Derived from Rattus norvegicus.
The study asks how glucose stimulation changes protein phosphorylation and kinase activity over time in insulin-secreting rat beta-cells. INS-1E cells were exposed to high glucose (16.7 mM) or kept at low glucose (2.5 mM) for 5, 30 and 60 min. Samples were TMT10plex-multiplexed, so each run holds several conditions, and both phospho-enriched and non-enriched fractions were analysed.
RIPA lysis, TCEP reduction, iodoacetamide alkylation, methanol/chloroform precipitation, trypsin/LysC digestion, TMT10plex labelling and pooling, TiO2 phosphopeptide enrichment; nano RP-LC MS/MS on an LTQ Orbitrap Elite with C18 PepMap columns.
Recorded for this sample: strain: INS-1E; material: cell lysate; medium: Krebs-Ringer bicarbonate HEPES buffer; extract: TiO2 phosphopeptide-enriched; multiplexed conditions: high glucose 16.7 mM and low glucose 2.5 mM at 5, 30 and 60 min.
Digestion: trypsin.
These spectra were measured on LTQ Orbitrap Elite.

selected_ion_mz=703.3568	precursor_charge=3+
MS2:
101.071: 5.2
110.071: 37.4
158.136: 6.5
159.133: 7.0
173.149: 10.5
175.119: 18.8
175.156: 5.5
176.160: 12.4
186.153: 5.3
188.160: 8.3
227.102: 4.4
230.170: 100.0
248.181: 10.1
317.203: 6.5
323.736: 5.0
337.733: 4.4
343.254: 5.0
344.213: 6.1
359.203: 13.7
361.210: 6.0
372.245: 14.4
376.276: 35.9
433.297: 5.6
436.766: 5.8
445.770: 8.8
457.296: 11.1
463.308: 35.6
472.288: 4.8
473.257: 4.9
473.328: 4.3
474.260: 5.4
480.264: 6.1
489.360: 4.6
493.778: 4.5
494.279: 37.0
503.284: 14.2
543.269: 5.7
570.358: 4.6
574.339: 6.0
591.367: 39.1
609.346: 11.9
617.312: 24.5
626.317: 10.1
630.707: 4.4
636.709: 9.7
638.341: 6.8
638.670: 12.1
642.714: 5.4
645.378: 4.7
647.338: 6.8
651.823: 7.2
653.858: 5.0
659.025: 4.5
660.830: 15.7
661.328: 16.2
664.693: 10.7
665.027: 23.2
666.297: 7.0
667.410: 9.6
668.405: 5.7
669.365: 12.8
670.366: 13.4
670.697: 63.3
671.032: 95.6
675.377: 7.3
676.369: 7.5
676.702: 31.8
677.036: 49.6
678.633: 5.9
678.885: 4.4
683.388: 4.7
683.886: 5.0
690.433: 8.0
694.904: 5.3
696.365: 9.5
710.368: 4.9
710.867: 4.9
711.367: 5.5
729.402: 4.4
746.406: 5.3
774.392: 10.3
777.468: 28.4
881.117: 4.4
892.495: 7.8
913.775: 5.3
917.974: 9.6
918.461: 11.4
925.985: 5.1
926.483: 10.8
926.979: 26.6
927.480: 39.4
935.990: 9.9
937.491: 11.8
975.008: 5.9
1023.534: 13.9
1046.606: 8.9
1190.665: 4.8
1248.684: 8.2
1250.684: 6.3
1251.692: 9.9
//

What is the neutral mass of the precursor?
It comes to 2107.049 Da, via (m/z − 1.00728) × 3.

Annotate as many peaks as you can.
376.28 y1; 463.31 y2; 591.37 y3; 690.43 y4; 777.47 y5; 892.50 y6; 1023.53 y7; 317.20 b1; 337.73 b2++; 543.27 b5++; 666.30 b7++; 574.34 y3-NH3; 372.25 b3-H3PO4++; 436.77 b4-H3PO4++; 494.28 b5-H3PO4++; 617.31 b7-H3PO4++; 660.83 b8-H3PO4++; 710.37 b9-H3PO4++; 774.39 b10-H3PO4++; 670.70 precursor-H3PO4+++; 101.07 immonium Q; 230.17 tag ion; 661.33 b8-H3PO4++ M+1; 671.03 precursor-H3PO4+++ M+1; 710.87 b9-H3PO4++ M+1; 711.37 b9-H3PO4++ M+2

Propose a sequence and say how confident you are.
(+229.16)-SK(+229.16)S(+79.97)EDMDSVQSK(+229.16)
Confidence: 0.98
Also possible: none

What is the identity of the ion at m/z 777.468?
Identity of m/z 777.468: y5 - the last 5 residues (SVQSK), charge 1+.

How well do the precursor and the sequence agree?
The theoretical value, m/z 703.3565, yields a relative error of +0.4 ppm.